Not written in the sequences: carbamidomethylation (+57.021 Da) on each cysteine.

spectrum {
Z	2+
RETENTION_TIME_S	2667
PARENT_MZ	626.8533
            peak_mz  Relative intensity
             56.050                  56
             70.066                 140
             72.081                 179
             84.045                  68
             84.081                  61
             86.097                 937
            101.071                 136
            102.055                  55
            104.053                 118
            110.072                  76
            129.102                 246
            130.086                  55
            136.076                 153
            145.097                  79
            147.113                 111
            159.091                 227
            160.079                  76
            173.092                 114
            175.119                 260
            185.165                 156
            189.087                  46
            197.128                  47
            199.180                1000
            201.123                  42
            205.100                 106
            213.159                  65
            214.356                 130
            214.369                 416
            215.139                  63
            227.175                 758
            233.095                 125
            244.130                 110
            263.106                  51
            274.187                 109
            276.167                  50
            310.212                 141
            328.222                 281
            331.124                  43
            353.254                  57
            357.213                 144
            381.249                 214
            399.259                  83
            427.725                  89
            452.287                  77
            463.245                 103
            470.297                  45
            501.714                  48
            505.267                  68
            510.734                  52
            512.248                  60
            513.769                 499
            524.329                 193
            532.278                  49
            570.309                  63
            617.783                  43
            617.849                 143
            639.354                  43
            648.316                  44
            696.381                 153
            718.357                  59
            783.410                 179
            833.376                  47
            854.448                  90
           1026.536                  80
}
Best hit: LLTAASGDHLVR
Confidence in the match: almost certain, 99%
Competing matches: -
Modifications: none | Intensity explained: 69% | Cleavages seen: 10 of 11 | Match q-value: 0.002 | Species: Cryptococcus neoformans | Order not fixed by the main ion series: H9-L10
Ions assigned: [(175.119, "y1"), (274.187, "y2"), (524.329, "y4"), (639.354, "y5"), (696.381, "y6"), (783.410, "y7"), (854.448, "y8"), (427.725, "y8^2"), (463.245, "y9^2"), (1026.536, "y10"), (513.769, "y10^2"), (570.309, "y11^2"), (227.175, "b2"), (328.222, "b3"), (399.259, "b4"), (470.297, "b5"), (310.212, "b3-H2O"), (381.249, "b4-H2O"), (452.287, "b5-H2O"), (199.180, "a2"), (617.849, "p-H2O^2"), (145.097, "internal TA-CO"), (173.092, "internal TA"), (185.165, "internal LV-CO"), (197.128, "internal LT-H2O"), (213.159, "internal LV"), (215.139, "internal LT"), (244.130, "internal TAA"), (331.124, "internal ASGD"), (357.213, "internal LTAA"), (72.081, "immonium V"), (86.097, "immonium L/I"), (110.072, "immonium H")]

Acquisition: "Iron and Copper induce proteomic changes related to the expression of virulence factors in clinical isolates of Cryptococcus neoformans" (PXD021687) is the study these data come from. Sample from Cryptococcus neoformans VNI. Sample details: strain: clinical isolate 2807 (VNI); material: cytoplasmic protein extract of yeast cells; medium: minimal medium. Digestion enzyme: trypsin. Instrument = Q Exactive HF.